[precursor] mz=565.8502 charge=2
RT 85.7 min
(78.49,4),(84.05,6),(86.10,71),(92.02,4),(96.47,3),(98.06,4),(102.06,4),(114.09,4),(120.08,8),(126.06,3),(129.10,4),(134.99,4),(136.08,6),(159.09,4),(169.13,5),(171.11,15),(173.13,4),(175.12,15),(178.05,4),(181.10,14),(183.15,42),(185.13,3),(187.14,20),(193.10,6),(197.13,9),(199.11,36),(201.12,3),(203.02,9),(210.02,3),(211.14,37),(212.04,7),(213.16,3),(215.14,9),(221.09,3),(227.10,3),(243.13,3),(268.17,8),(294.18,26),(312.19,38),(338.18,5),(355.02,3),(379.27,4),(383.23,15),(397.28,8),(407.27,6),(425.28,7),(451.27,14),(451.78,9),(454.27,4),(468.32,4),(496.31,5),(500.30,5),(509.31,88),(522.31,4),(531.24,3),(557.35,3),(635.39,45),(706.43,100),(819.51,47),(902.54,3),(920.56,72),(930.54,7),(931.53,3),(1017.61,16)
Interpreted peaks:
immonium L/I: 86.10
immonium Y: 136.08
internal PT-CO: 171.11
y1: 175.12
internal PT-H2O: 181.10
a2: 183.15
internal IA: 185.13
internal TI-CO: 187.14
internal TI-H2O: 197.13
internal PT: 199.11
b2: 211.14
internal TI: 215.14
b3-H2O: 294.18
b3: 312.19
y2: 338.18
internal PTIA: 383.23
a4: 397.28
b4-H2O: 407.27
b4: 425.28
y3: 451.27
y8-H2O++: 451.78
internal PTIAA: 454.27
a5: 468.32
b5: 496.31
y9-H2O++: 500.30
y9++: 509.31
y5: 635.39
y6: 706.43
y7: 819.51
y8: 920.56
y9: 1017.61
Peptide: LPTIAAIIYR
Probability: 0.99
PTMs: none
Error: -0.1 ppm
Backbone bonds with an ion: 8 of 9
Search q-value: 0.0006
Protein match: Citrate synthase (WBGene00092000, A0A454XLK2)
Protein positions: 211-220
Species: Pristionchus pacificus
Stretches of unproven order: A6-I7

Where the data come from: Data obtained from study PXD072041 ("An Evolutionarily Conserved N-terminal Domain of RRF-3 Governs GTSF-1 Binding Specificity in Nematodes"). Species listed for the study: Caenorhabditis briggsae and Pristionchus pacificus. Gravid adult lysate immunoprecipitation; short SDS-PAGE run, in-gel trypsin digestion, StageTip desalting; nano-LC C18 94 min gradient on Q Exactive Plus, top 10 data-dependent acquisition, label-free quantification with MaxQuant. Protease: trypsin. The instrument was Q Exactive Plus, and the fragmentation method was HCD.